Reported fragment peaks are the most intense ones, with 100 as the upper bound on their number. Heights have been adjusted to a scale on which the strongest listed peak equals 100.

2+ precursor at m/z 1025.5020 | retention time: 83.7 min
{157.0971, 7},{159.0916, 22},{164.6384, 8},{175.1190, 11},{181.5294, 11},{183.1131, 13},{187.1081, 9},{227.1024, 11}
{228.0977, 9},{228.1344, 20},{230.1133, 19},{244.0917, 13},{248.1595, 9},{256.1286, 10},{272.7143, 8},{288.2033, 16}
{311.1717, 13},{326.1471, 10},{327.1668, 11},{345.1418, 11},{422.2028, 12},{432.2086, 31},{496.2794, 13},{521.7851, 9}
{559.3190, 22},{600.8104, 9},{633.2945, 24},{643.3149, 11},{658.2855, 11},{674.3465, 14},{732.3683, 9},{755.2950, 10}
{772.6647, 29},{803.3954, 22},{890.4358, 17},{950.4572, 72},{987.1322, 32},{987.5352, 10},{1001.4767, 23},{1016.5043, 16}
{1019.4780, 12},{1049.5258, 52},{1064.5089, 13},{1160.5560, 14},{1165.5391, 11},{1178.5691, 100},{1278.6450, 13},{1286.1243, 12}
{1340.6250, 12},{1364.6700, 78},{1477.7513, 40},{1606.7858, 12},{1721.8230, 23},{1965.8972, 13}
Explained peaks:
- y1 +R, 175.1190
- y2 +I, 288.2033
- y5 +AAE, 559.3190
- y6 +D, 674.3465
- y7 +E, 803.3954
- y8 +F, 950.4572
- y9 +V, 1049.5258
- y10 +E, 1178.5691
- y11 +K[Carboxymethyl], 1364.6700
- y12 +L, 1477.7513
- y13 +E, 1606.7858
- y14 +D, 1721.8230
- b8, 1001.4767
- y10-H2O, 1160.5560
- b2-H2O, 183.1131
- b3-H2O, 311.1717
- prec-H2O^2+, 1016.5043
- TQ internal, 230.1133
- QD internal, 244.0917
- TQD internal, 345.1418
First choice: VTQDELK[Carboxymethyl]EVFEDAAEIR, 75%

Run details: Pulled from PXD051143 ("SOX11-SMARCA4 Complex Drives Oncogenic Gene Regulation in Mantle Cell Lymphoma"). The sample was sourced from Homo sapiens. Recorded for this sample: strain: JVM2; material: nuclear protein extract; genotype: BioID2 only (control); treatment: doxycycline 0.1 ug/mL and biotin 50 uM; time: 24 h; extract: streptavidin pull-down of biotinylated proteins. Proteolysis: trypsin. Spectra were recorded on Orbitrap Fusion Lumos using HCD fragmentation.